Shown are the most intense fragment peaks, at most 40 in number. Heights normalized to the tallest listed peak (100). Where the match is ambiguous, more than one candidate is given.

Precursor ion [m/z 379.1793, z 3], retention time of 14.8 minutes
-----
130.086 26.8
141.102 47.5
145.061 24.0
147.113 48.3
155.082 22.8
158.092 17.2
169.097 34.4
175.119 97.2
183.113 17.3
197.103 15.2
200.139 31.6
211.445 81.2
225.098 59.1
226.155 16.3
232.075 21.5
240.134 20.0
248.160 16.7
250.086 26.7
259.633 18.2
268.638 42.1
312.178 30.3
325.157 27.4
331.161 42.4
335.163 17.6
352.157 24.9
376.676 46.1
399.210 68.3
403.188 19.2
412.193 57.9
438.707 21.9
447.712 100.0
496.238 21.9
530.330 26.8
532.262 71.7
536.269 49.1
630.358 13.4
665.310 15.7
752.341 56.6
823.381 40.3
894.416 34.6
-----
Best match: SGPAASEHSHR 0.99
Elemental formula: C45H70N18O17
Precursor error: -0.5 ppm
Explained intensity: 68%
Bond coverage: 9 of 10
Organism: Mus musculus
Order not fixed by the main ion series: S1-G2
Fragment annotation: {"141.10": "internal PA-28", "145.06": "b2", "155.08": "internal GP", "158.09": "y1-17", "169.10": "internal PA", "175.12": "y1", "197.10": "internal HS-28", "225.10": "internal HS", "240.13": "internal PAA", "259.63": "y4-18(2+)", "268.64": "y4(2+)", "312.18": "y2", "331.16": "y9(3+)", "376.68": "y6(2+)", "399.21": "y3", "403.19": "y7-18(2+)", "412.19": "y7(2+)", "438.71": "y8-18(2+)", "447.71": "y8(2+)", "496.24": "y9(2+)", "536.27": "y4", "665.31": "y5", "752.34": "y6", "823.38": "y7", "894.42": "y8"}

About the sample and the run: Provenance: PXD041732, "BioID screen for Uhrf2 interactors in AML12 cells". Biological source: Mus musculus. Cells lysed in BioID buffer; biotinylated proteins captured on streptavidin Dynabeads, washed, on-bead trypsin digestion overnight; peptides in 3% acetonitrile/0.1% formic acid analysed by LC-MS/MS on a Q Exactive HF. Conditions of this sample: strain: AML12; material: hepatocyte cell line cells; genotype: doxycycline-inducible Uhrf2-BioID; treatment: doxycycline + MG-132; dose: doxycycline 10 ug/ml, MG-132 5 uM; medium: DMEM, 10% FBS, 1% penicillin/streptomycin, 50 uM biotin; extract: streptavidin pull-down of biotinylated proteins. Digestion enzyme: trypsin. Note that the instrument was Q Exactive HF.